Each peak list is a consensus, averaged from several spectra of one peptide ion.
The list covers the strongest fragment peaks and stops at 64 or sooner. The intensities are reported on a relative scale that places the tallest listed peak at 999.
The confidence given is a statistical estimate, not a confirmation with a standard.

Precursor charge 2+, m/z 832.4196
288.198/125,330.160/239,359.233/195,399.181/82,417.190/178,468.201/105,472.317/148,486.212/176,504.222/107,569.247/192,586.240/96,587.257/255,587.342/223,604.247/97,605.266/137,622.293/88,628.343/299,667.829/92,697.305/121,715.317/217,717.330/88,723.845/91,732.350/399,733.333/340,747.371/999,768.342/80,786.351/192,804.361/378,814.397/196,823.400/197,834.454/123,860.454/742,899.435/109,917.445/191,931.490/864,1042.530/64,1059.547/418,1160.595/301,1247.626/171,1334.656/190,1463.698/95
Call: TVESSTQAIC(cam)DLALR, 99%
Modifications: carbamidomethylation on C10 | Elemental formula: C68H118N20O26S | Monoisotopic mass: 1662.8247 Da | Order not fixed by the main ion series: T1-V2, L14-R15
Assigned peaks:
- y2, 288.198
- y3, 359.233
- y4, 472.317
- y5, 587.342
- y6, 747.371
- y7, 860.454
- y8, 931.490
- y9, 1059.547
- y10, 1160.595
- y11, 1247.626
- y12, 1334.656
- y12++, 667.829
- y13, 1463.698
- y13++, 732.350
- b3, 330.160
- b4, 417.190
- b5, 504.222
- b6, 605.266
- b7, 733.333
- b8, 804.361
- b9, 917.445
- y9-NH3, 1042.530
- y13-NH3++, 723.845
- b4-H2O, 399.181
- b5-H2O, 486.212
- b6-H2O, 587.257
- b7-H2O, 715.317
- b8-H2O, 786.351
- b9-H2O, 899.435
- p-H2O++, 823.400

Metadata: The analysed material came from Zea mays. Fragmented by CID.